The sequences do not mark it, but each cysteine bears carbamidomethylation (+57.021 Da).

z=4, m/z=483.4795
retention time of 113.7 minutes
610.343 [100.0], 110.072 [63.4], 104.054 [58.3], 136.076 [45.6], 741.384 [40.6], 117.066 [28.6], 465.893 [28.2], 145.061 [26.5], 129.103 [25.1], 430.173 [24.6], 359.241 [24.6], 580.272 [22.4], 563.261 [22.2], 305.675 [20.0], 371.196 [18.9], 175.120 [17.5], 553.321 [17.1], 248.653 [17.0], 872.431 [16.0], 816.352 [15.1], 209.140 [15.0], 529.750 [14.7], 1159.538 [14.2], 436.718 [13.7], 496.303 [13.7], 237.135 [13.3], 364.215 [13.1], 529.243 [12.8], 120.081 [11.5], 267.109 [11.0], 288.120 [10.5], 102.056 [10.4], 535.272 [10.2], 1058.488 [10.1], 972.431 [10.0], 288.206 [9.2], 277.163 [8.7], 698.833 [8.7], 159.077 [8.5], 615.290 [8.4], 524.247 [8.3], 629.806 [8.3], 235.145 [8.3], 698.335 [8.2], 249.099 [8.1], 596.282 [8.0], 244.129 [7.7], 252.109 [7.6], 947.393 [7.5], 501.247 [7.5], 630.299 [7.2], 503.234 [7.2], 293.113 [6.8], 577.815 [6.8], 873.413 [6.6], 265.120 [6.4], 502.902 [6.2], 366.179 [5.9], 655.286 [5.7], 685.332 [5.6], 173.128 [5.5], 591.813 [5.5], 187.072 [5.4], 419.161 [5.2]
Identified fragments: 175.120 (y1 +R), 288.206 (y2 +I), 359.241 (y3 +A), 496.303 (y4 +H), 248.653 (y4²⁺), 553.321 (y5 +G), 277.163 (y5²⁺), 610.343 (y6 +G), 305.675 (y6²⁺), 741.384 (y7 +M), 371.196 (y7²⁺), 872.431 (y8 +M), 436.718 (y8²⁺), 1058.488 (y10 +GE), 529.750 (y10²⁺), 1159.538 (y11 +T), 580.272 (y11²⁺), 629.806 (y12²⁺ +V), 698.335 (y13²⁺ +H), 465.893 (y13³⁺), 563.261 (y15³⁺ +YQ[Deamidated]), 596.282 (y16³⁺ +V), 615.290 (y17³⁺ +G), 145.061 (b2 +SG), 244.129 (b3 +V), 873.413 (b8), 655.286 (b6-H2O), 117.066 (a2), 159.077 (int TG), 187.072 (int GE), 209.140 (int HV-CO), 237.135 (int HV), 252.109 (int GGH), 265.120 (int YQ[Deamidated]-CO), 267.109 (int Q[Deamidated]H), 288.120 (int TGE), 293.113 (int YQ[Deamidated]), 366.179 (int Q[Deamidated]HV), 419.161 (int TGEM), 430.173 (int YQ[Deamidated]H), 529.243 (int VYQ[Deamidated]H), 102.056 (immonium E), 104.054 (immonium M), 110.072 (immonium H), 136.076 (immonium Y), 698.833 (y13²⁺ 13C)
Top candidate: SGVYQ[Deamidated]HVTGEMMGGHAIR [favoured, 80%] / SGVYQHVTGEMMGGHAIR isolated at M+1 [outside chance, 20%]
Protein's organism: Homo sapiens

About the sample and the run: Origin (species): Homo sapiens. Fragmentation method: HCD.